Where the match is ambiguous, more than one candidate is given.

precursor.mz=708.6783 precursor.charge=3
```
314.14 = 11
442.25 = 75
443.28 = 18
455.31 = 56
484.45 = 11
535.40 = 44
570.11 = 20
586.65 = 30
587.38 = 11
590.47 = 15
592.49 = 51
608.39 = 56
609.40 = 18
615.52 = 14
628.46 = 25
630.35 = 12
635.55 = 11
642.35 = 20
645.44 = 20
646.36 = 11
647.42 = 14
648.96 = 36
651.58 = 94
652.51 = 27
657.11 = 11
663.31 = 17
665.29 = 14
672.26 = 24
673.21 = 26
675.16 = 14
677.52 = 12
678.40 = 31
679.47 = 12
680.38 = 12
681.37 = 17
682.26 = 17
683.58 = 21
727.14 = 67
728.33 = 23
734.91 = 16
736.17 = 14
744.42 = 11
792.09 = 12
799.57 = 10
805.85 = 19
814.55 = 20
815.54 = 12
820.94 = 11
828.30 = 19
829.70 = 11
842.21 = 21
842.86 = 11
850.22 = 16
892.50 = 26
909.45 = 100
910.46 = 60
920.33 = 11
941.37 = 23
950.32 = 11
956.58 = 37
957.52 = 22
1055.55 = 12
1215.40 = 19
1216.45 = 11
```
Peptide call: FTTM(ox)MVTLNC(cam)PELQPPTK (likely); FTTMM(ox)VTLNC(cam)PELQPPTK (long shot)
Protein: Gremlin-1 (GREM1, O60565)
Protein positions: 149-166
Neutral mass: 2123.013 Da
Explained peaks for the first candidate: y8 (909.45), y4 (442.25), b6 (727.14), y8 13C (910.46), y8^2 (455.31), b10^2 (608.39), y10^2 (592.49), y9^2 (535.40), y11^2 (648.96), y8-NH3 (892.50), b8 (941.37), b6 13C (728.33), b14^2 (842.21), y5 (570.11), y14^2 (814.55), b10 (1215.40), b7 (828.30), y4 13C (443.28), y6-H2O (665.29), b9 (1055.55), b11^2 (657.11), b10 13C (1216.45)

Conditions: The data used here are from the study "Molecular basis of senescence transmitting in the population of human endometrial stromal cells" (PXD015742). Derived from Homo sapiens. Proteins were cut into peptides with trypsin. Acquisition instrument: LTQ Orbitrap Velos. Fragments were measured at unit resolution, so match them within 0.5 m/z.